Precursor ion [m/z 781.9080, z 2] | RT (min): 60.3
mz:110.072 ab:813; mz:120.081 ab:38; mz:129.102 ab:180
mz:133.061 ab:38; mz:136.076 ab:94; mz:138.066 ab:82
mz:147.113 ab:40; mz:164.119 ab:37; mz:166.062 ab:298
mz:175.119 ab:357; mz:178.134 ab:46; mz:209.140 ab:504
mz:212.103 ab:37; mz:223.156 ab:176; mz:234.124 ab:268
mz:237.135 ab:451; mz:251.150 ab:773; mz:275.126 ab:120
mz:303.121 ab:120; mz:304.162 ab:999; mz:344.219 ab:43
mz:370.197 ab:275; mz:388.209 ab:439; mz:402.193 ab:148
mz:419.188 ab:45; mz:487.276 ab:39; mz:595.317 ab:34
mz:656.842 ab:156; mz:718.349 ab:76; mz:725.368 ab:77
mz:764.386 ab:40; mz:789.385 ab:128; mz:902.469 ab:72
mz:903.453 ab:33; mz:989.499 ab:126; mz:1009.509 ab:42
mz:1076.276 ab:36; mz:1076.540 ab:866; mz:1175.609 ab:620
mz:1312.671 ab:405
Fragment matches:
- 175.119: y1
- 304.162: y2
- 419.188: y3
- 718.349: y5
- 789.385: y6
- 902.469: y7
- 989.499: y8
- 1076.540: y9
- 1175.609: y10
- 1312.671: y11
- 656.842: y11++
- 725.368: y12++
- 251.150: b2
- 388.209: b3
- 487.276: b4
- 370.197: b3-H2O
- 223.156: a2
- 209.140: HV-CO internal
- 237.135: HV internal
- 275.126: HH internal
- 110.072: immonium H
Suggested sequence: LHHVSSLAWLDER (prob. 99%)
Theoretical neutral mass: 1561.8001 Da | Precursor error: +0.8 ppm | Precursor neutral mass: 1561.801 Da | Order not shown by the fragments: W9-L10

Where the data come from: The sample comes from Felis catus. Experimental condition: material: brain tissue; health: healthy. Proteolysis was carried out with trypsin. Acquired on Q Exactive HF with HCD.